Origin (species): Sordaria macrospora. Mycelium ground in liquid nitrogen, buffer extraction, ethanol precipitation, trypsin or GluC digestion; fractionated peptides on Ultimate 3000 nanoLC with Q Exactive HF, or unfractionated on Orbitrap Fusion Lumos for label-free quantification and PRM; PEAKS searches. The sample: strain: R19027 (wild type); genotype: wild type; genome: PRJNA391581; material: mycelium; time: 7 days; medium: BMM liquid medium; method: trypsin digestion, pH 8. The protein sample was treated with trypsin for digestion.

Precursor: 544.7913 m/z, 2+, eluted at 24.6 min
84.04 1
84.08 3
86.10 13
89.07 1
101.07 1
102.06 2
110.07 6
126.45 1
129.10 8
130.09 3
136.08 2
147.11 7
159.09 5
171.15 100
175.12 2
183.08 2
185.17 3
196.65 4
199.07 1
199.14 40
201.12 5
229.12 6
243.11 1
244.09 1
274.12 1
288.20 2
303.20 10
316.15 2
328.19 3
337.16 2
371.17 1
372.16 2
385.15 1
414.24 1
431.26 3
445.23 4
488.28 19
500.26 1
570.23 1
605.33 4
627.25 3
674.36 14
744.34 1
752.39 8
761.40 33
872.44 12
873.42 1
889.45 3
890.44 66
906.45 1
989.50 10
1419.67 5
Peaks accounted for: imm E-H2O 84.04; imm K-NH3 84.08; imm Q 101.07; imm E 102.06; y1-H2O 129.10; y1-NH3 130.09; y1 147.11; imm W 159.09; a2 171.15; b2 199.14; int VE-CO 201.12; int VE 229.12; int GQG 243.11; int SW 274.12; y3 303.20; int VES 316.15; b3 328.19; y4-NH3 414.24; y4 431.26; y5 488.28; y6 674.36; y7 761.40; y8-H2O 872.44; y8-NH3 873.42; y8 890.44; y9 989.50
Peptide: VVESWGQGVK
Certainty: 99%
Modifications: none
Intensity explained: 83%
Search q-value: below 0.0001
Source protein: Uncharacterized protein (SMACR_03655, A0A8S8ZZW3)
Location: 995-1004
Organism: Sordaria macrospora
Neutral mass: 1087.568 Da